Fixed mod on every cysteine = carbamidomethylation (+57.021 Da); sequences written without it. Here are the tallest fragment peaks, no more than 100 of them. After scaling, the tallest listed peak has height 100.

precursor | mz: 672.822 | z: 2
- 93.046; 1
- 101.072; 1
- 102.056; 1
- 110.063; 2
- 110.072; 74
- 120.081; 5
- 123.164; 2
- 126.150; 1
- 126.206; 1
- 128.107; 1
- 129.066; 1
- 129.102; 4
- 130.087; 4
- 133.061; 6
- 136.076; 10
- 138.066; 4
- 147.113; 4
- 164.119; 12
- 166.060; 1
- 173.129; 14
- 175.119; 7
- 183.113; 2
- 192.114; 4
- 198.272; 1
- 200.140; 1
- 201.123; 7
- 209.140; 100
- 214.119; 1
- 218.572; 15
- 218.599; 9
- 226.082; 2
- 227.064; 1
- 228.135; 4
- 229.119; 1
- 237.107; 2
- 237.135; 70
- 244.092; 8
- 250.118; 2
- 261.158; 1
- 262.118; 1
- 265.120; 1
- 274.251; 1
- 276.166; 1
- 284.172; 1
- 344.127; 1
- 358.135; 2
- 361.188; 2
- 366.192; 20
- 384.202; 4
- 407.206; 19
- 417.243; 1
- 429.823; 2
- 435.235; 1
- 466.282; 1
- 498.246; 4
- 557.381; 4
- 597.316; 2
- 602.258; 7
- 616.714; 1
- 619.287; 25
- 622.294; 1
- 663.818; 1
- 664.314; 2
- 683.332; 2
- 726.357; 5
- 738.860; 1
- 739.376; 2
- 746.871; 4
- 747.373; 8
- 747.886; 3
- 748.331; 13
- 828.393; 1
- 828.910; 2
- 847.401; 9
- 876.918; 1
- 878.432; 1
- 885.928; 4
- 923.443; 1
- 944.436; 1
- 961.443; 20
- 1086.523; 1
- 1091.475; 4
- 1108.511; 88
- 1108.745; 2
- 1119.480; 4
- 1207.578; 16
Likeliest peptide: HVFNVEPDMTR
Confidence: high, 99%
PTMs: none | Bond coverage: 9 of 10 | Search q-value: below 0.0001 | Order taken from the database: P7-D8
Fragment assignments:
a2	209.140
y9	1108.511
imm H	110.072
b2	237.135
y5	619.287
y8	961.443
b3-H2O	366.192
y3	407.206
y10	1207.578
y6	748.331
y7	847.401
y1	175.119
y5-NH3	602.258
int. VE-CO	201.123
b6	726.357
imm F	120.081
b4	498.246
b3	384.202
y9-NH3	1091.475
int. VFN	361.188
b5	597.316
p-NH3 2+	664.314
y2	276.166
int. FN	262.118
int. VE	229.119
int. PDM	344.127
p-H2O 2+	663.818
int. NV	214.119
imm E	102.056

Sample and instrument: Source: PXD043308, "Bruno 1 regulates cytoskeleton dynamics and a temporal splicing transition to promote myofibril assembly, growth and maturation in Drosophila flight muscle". Organism: Drosophila melanogaster. The sample: material: flight muscle. The peptides come from proteins digested with trypsin. MS2 spectra: HCD, acquired on Q Exactive HF.